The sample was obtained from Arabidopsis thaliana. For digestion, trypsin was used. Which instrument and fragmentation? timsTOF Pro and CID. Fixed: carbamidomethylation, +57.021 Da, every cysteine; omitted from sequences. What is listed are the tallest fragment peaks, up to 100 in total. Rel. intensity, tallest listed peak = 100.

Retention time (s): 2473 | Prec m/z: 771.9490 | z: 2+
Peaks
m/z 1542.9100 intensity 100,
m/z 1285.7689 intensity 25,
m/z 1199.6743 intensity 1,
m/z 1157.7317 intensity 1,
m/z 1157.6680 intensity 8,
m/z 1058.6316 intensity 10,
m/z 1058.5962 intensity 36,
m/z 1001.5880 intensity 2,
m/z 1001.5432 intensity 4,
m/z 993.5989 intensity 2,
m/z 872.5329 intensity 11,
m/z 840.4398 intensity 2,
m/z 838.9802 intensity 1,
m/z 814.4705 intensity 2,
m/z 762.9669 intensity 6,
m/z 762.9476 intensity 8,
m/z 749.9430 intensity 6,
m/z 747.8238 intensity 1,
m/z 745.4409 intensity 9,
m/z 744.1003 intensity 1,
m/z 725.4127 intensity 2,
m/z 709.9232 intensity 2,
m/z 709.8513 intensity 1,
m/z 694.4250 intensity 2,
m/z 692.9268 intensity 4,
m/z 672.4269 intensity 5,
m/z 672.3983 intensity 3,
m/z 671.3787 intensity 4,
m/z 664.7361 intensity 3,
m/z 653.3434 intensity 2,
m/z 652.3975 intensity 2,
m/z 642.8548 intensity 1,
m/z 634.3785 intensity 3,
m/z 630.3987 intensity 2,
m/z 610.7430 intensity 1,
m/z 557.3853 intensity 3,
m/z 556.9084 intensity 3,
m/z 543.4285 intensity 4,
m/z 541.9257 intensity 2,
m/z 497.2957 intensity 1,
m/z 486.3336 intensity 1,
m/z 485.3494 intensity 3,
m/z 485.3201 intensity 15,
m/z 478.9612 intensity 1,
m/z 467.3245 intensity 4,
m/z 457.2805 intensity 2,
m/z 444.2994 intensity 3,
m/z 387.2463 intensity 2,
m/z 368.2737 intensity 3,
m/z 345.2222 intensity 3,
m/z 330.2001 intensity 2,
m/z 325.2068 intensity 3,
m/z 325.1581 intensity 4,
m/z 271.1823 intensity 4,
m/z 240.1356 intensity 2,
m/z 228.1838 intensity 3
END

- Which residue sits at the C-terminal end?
  R, that is, arginine.

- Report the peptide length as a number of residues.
  Length: 15 residues.

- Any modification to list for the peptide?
  Nope.

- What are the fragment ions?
  345.2222 (y3), 444.2994 (y4), 557.3853 (y5), 872.5329 (y8), 1001.5880 (y9), 1058.5962 (y10), 1157.6680 (y11), 1285.7689 (y12), 692.9268 (y13²⁺), 485.3201 (b5), 671.3787 (b7), 271.1823 (y2-NH3), 634.3785 (y12-H2O²⁺), 240.1356 (b3-H2O), 762.9476 (p-H2O²⁺), 1542.9100 (p)

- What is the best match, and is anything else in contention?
  GTVKVGETVDLVGLR (prob. 0.99)

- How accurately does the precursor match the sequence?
  m/z (calc) = 771.9461; error = +3.7 ppm.